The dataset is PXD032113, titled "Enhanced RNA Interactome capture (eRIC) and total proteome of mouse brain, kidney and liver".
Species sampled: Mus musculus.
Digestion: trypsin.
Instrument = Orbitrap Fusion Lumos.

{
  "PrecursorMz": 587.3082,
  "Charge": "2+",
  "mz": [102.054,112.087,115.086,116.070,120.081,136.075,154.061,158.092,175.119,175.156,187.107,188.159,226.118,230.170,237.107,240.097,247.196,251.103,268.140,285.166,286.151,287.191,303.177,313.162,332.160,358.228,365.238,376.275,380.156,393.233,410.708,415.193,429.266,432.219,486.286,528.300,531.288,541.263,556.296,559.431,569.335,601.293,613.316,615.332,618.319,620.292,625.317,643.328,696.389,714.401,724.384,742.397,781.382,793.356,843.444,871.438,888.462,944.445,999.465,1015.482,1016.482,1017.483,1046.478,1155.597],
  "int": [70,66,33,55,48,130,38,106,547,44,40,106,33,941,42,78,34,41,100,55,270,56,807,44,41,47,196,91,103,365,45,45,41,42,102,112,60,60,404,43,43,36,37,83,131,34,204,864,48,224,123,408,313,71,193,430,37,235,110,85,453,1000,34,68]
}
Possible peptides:
  [TMT6plex]-YYSVEQR, near certain, 99%
Modified residues: a TMT 6/10/11-plex tag on the N-terminus | Elemental formula: C50[13C]4H81N12[15N]O16 | Theoretical neutral mass: 1172.6029 Da | Error: -0.9 ppm | Bond coverage: 6 of 6
Peak identities: 230.17 [cleaved tag] | 643.33 [b_3] | 303.18 [y_2] | 175.12 [y_1] | 871.44 [b_5] | 742.40 [b_4] | 556.30 [b_2] | 393.23 [b_1] | 781.38 [y_6] | 286.15 [y_2-NH3] | 714.40 [a_4] | 625.32 [b_3-H2O] | 365.24 [a_1] | 843.44 [a_5] | 618.32 [y_5] | 136.08 [immonium Y] | 724.38 [b_4-H2O] | 528.30 [a_2] | 158.09 [y_1-NH3] | 615.33 [a_3] | 102.05 [immonium E] | 112.09 [immonium R-NH3] | 531.29 [y_4] | 285.17 [y_2-H2O] | 415.19 [y_3-NH3] | 432.22 [y_3] | 251.10 [internal YS] | 187.11 [internal SV] | 601.29 [y_5-NH3]